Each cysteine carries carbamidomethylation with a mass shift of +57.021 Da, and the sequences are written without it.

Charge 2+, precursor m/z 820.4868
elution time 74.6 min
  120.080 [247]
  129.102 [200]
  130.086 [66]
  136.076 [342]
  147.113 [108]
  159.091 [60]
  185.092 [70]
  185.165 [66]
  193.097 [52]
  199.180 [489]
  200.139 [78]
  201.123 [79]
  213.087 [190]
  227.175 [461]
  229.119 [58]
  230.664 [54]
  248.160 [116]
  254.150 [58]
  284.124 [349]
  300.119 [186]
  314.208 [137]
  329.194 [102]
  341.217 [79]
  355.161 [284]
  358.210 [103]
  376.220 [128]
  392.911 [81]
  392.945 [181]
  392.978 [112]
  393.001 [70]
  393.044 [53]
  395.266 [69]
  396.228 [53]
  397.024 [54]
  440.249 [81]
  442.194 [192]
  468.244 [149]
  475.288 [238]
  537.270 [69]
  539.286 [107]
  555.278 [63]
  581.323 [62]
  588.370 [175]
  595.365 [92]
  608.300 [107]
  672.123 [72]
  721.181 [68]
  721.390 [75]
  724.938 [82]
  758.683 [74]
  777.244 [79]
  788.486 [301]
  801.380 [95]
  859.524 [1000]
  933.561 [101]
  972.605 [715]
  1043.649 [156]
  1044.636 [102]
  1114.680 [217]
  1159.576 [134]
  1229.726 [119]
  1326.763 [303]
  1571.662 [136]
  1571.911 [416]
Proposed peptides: {"ILSPDAALASILVQTK": "near certain, 99%"}
Modified residues: none | Mass error: +2.1 ppm | Matched intensity: 62% | Source protein: ABC transporter permease (FUT82_09550, A0A0B7GY95) | Neutral mass: 1638.959 Da
Peaks accounted for:
129.102 → y1-H2O
130.086 → y1-NH3
147.113 → y1
185.092 → int. SP
199.180 → a2
201.123 → int. LS
213.087 → int. PD
227.175 → b2
248.160 → y2
284.124 → int. PDA
300.119 → int. SPD
314.208 → b3
341.217 → int. LVQ
355.161 → int. PDAA
358.210 → y3-H2O
376.220 → y3
468.244 → int. PDAAL
475.288 → y4
539.286 → int. PDAALA
588.370 → y5
788.486 → y7
859.524 → y8
972.605 → y9
1043.649 → y10
1114.680 → y11
1326.763 → y13

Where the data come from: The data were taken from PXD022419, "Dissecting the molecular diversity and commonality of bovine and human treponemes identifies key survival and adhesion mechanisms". Sample details: organism: Treponema phagedenis; material: cell pellet. Digest: trypsin. Spectra were acquired on Q Exactive.